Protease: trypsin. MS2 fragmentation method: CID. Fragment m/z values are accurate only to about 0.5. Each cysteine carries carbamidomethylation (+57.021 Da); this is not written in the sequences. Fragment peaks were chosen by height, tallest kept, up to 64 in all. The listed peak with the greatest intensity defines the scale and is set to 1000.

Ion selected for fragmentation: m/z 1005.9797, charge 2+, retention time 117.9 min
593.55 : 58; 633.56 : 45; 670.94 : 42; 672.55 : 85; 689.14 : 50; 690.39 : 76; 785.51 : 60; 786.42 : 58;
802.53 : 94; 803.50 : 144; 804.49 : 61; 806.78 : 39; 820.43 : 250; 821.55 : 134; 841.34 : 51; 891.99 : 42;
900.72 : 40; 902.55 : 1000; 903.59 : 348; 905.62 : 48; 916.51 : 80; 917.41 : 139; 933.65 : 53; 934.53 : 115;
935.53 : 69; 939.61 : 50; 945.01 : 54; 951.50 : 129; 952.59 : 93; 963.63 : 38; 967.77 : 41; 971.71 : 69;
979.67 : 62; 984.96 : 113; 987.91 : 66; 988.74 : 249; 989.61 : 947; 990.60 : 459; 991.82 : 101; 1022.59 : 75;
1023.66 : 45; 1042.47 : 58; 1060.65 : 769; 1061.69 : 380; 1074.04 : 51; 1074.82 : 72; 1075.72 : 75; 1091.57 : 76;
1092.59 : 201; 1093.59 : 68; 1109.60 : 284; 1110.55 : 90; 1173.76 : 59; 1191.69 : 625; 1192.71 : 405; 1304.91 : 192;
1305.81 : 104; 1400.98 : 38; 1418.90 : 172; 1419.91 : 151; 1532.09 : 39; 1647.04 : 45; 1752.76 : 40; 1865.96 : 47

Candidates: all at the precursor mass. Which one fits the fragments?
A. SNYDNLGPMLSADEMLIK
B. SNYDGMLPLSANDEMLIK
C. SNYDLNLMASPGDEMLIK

Answer: C
Matches (b and y ions) = 6 for A, 7 for B and 15 for C.

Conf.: high
Assigned peaks: [(633.56, "y5"), (690.39, "b6-NH3"), (802.53, "b7-H2O"), (803.50, "b7-NH3"), (804.49, "b7-NH3 M+1"), (820.43, "b7"), (821.55, "b7 M+1"), (902.55, "y8"), (903.59, "y8 M+1"), (905.62, "y16++"), (933.65, "b8-H2O"), (934.53, "b8-NH3"), (935.53, "b8-NH3 M+1"), (951.50, "b8"), (952.59, "b8 M+1"), (971.71, "y9-H2O"), (989.61, "y9"), (990.60, "y9 M+1"), (1022.59, "b9"), (1023.66, "b9 M+1"), (1060.65, "y10"), (1061.69, "y10 M+1"), (1091.57, "b10-H2O"), (1092.59, "b10-NH3"), (1093.59, "b10-NH3 M+1"), (1109.60, "b10"), (1110.55, "b10 M+1"), (1173.76, "y11-H2O"), (1191.69, "y11"), (1192.71, "y11 M+1"), (1304.91, "y12"), (1305.81, "y12 M+1"), (1418.90, "y13"), (1419.91, "y13 M+1"), (1647.04, "y15")]